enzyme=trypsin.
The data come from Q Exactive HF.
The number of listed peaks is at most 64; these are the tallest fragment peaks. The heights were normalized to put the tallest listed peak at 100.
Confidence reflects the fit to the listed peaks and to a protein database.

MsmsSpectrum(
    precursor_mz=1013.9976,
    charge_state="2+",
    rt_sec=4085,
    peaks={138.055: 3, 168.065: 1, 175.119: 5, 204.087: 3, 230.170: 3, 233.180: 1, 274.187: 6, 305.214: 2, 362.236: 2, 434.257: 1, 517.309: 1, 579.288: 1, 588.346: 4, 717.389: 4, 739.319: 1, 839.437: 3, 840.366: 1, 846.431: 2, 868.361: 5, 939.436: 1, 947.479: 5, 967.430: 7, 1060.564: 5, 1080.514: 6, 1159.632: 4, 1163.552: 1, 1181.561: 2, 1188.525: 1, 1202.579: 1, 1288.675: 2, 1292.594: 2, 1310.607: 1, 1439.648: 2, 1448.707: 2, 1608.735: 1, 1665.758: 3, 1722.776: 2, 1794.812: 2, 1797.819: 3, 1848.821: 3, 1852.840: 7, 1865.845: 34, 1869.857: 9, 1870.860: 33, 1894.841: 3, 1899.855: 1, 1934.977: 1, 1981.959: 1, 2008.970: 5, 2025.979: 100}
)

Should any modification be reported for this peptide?
Yes, list a TMTpro tag on the N-terminus, carbamidomethylation on C3 and carbamidomethylation on C4.

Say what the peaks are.
175.119  y1 +R
517.309  y5
588.346  y6 +A
717.389  y7 +E
846.431  y8 +E
947.479  y9 +T
1060.564  y10 +I
1159.632  y11 +V
1288.675  y12 +E
1448.707  y13 +C[Carbamidomethyl]
1608.735  y14 +C[Carbamidomethyl]
1665.758  y15 +G
362.236  b1 +[TMTpro]-G
579.288  b3 +GC[Carbamidomethyl]
739.319  b4 +C[Carbamidomethyl]
868.361  b5 +E
967.430  b6 +V
1080.514  b7 +I
1181.561  b8 +T
1310.607  b9 +E
1439.648  b10 +E
1163.552  b8-H2O
1292.594  b9-H2O
840.366  a5
939.436  a6
305.214  whole tag

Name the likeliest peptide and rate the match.
1. [TMTpro]-GGC[Carbamidomethyl]C[Carbamidomethyl]EVITEEASAALR [near certain]

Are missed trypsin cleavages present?
There are none.

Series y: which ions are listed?
y1, y5, y6, y7, y8, y9, y10, y11, y12, y13, y14 and y15.